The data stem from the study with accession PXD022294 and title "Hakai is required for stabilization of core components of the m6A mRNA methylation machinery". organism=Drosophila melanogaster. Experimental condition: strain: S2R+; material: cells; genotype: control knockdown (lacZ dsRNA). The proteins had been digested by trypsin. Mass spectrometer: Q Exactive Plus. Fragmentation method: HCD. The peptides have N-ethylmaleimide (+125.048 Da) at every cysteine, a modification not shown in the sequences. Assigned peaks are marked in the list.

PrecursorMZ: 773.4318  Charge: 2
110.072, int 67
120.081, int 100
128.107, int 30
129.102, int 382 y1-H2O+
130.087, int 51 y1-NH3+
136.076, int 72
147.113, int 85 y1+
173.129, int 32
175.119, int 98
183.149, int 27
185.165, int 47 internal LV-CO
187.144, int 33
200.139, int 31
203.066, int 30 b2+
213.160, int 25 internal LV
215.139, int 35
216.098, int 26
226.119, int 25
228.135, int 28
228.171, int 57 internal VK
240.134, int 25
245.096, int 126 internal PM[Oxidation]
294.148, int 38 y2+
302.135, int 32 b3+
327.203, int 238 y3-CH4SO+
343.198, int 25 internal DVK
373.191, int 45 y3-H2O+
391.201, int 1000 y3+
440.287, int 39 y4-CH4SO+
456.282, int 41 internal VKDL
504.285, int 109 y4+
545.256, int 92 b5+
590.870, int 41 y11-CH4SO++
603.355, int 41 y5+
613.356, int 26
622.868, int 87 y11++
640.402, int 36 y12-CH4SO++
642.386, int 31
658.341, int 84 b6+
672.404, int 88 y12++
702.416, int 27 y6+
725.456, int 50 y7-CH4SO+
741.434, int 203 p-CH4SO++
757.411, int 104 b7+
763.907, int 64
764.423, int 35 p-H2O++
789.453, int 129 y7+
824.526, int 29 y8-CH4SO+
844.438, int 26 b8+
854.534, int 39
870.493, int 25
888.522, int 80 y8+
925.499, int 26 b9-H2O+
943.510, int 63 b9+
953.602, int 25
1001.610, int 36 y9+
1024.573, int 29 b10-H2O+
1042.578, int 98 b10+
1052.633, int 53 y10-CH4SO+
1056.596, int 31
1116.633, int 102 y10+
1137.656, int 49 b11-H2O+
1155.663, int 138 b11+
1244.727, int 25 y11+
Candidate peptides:
1. SDVKDLVSVVIPM[Oxidation]K (99%)
Mods: oxidation on M13
Formula: C68H120N16O22S
Calculated mass: 1544.8484 Da
Precursor error: +0.4 ppm
Intensity explained: 83%
Source protein: GH16847p (Tbc1d8-9, Q9VP46)
Order not shown by the fragments: S1-D2